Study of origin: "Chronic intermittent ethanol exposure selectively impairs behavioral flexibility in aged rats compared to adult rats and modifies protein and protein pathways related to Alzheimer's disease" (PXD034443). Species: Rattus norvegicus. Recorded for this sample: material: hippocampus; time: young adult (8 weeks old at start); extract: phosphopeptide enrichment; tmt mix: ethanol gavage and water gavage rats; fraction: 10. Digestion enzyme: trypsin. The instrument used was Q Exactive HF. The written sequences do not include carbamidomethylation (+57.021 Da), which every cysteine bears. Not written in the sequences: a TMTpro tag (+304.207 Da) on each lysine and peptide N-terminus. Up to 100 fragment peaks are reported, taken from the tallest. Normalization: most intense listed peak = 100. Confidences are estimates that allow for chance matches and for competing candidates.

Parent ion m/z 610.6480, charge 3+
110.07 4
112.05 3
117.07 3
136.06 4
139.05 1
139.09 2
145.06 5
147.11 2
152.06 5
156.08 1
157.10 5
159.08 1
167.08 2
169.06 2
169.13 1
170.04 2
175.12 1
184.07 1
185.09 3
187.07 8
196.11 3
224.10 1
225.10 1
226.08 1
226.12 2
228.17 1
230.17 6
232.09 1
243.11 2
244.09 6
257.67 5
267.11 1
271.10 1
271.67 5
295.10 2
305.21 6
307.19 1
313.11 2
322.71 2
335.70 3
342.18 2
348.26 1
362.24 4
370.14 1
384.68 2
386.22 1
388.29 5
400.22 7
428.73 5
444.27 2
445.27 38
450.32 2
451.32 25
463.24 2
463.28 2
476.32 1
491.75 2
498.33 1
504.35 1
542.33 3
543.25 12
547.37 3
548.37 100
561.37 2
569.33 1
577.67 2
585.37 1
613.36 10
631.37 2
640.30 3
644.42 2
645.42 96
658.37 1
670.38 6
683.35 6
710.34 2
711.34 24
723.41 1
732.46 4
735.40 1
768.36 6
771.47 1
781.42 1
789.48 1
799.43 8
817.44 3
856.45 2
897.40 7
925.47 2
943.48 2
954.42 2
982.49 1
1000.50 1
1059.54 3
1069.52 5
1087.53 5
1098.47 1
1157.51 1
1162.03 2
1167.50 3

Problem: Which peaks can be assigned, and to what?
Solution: [(451.32, "y1+ +K"), (548.37, "y2+ +P"), (645.42, "y3+ +P"), (732.46, "y4+ +S"), (789.48, "y5+ +G"), (362.24, "b1+ +G"), (543.25, "b2+ +T[+79.9663]"), (640.30, "b3+ +P"), (711.34, "b4+ +A"), (768.36, "b5+ +G"), (897.40, "b6+ +E"), (954.42, "b7+ +G"), (771.47, "y5-H2O+"), (445.27, "b2-H3PO4+"), (542.33, "b3-H3PO4+"), (613.36, "b4-H3PO4+"), (670.38, "b5-H3PO4+"), (799.43, "b6-H3PO4+"), (856.45, "b7-H3PO4+"), (943.48, "b8-H3PO4+"), (1000.50, "b9-H3PO4+"), (1087.53, "b10-H3PO4+"), (1167.50, "b10-H2O+"), (683.35, "a4+"), (117.07, "int(GS-CO)"), (145.06, "int(GS)"), (157.10, "int(SP-CO)"), (159.08, "int(GE-CO)"), (167.08, "int(SP-H2O)"), (169.06, "int(GE-H2O)"), (185.09, "int(SP)"), (187.07, "int(GE)"), (226.08, "int(GEG-H2O)"), (226.12, "int(PAG)"), (232.09, "int(SGS)"), (244.09, "int(GEG)"), (305.21, "tag ion")]

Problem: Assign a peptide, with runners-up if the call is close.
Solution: GT[+79.9663]PAGEGSGSPPK, probability 99%

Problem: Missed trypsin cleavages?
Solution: No, none.